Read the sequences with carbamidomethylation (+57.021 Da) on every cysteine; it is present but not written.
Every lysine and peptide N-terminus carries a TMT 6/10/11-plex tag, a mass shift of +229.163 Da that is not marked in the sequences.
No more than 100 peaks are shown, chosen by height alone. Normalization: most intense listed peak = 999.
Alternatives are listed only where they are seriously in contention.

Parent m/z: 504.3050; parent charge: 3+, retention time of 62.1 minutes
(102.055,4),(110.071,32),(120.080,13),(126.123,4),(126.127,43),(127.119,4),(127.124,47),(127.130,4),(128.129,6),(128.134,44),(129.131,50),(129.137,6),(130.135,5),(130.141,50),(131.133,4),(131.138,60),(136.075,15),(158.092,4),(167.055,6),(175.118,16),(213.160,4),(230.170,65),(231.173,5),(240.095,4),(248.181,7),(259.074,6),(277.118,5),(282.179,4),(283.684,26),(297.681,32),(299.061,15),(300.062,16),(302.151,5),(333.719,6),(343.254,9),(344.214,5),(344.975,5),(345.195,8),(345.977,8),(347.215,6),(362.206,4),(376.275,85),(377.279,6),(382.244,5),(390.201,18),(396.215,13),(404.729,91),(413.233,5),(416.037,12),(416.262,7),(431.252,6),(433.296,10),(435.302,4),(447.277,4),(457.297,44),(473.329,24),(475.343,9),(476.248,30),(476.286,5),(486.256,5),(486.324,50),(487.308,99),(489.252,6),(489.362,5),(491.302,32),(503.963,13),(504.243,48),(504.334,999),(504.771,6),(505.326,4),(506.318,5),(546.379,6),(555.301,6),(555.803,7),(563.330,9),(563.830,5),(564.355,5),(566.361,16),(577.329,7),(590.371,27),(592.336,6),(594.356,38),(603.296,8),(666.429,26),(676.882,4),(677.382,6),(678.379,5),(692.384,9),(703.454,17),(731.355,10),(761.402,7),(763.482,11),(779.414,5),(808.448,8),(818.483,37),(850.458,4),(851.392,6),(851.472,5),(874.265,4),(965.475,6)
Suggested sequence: INHVDLVDK 99%
Mods: only the fixed ones
Formula: C62[13C]8H117N15[15N]2O19
Precursor error: +0.7 ppm
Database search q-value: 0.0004
Source protein: PDZ domain-containing protein (PARD3B, A0ABI7ZEG3)
Residues: 257-265
Protein's organism: Felis catus
Annotation: 110.071 -> imm(H), 126.123 -> reporter ion, 126.127 -> reporter ion, 127.119 -> reporter ion, 127.124 -> reporter ion, 127.130 -> reporter ion, 128.129 -> reporter ion, 128.134 -> reporter ion, 129.131 -> reporter ion, 129.137 -> reporter ion, 130.135 -> reporter ion, 130.141 -> reporter ion, 131.133 -> reporter ion, 131.138 -> reporter ion, 230.170 -> cleaved tag, 231.173 -> cleaved tag iso1, 297.681 -> b3++, 343.254 -> b1+, 347.215 -> b4++, 376.275 -> y1+, 377.279 -> y1+ iso1, 396.215 -> b5-NH3++, 404.729 -> b5++, 457.297 -> b2+, 491.302 -> y2+, 566.361 -> a3+, 577.329 -> b3-NH3+, 590.371 -> y3+, 594.356 -> b3+, 703.454 -> y4+, 808.448 -> b5+, 818.483 -> y5+

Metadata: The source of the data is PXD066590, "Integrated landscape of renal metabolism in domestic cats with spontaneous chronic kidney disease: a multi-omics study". The material is from Felis catus. Sample conditions: material: kidney cortex. Enzymatic digestion was performed using trypsin. The instrument used was Orbitrap Fusion Lumos.